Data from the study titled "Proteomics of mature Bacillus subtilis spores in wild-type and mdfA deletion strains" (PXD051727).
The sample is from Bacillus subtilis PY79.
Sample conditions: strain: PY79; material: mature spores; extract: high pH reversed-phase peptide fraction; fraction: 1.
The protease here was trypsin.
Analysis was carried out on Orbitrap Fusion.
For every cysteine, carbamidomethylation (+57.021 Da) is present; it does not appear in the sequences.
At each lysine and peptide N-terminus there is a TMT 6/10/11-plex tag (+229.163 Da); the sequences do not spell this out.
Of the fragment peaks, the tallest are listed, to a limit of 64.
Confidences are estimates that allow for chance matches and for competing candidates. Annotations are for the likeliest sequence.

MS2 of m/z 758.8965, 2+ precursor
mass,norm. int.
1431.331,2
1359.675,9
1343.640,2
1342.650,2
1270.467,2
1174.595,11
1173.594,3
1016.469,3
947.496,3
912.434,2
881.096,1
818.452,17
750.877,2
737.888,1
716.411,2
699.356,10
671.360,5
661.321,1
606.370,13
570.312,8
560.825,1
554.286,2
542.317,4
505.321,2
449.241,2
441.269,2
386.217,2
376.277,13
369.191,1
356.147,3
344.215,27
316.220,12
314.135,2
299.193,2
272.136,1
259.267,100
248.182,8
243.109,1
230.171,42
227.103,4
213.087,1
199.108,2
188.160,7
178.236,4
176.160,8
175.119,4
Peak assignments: y1 +K at 376.28, y2 +E at 505.32, y3 +T at 606.37, y5 +PD at 818.45, y6 +E at 947.50, y8 +PE at 1173.59, b1 +N at 344.22, b2 +P at 441.27, b3 +E at 570.31, b4 +E at 699.36, a1 at 316.22, a3 at 542.32, a4 at 671.36, int(PDT) at 314.14, int(PEE) at 356.15, intact tag at 230.17
Putative IDs: {"NPEEPDTEK": 0.99}
PTMs: only the fixed ones | Error: -2.5 ppm | Share of listed intensity explained: 46% | Backbone bonds with an ion: 7 of 8 | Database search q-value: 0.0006 | Source protein: Stage V sporulation protein AF (spoVAF, P31845) | Organism: Bacillus subtilis | Observed mass: 1515.778 Da | Order not shown by the fragments: P5-D6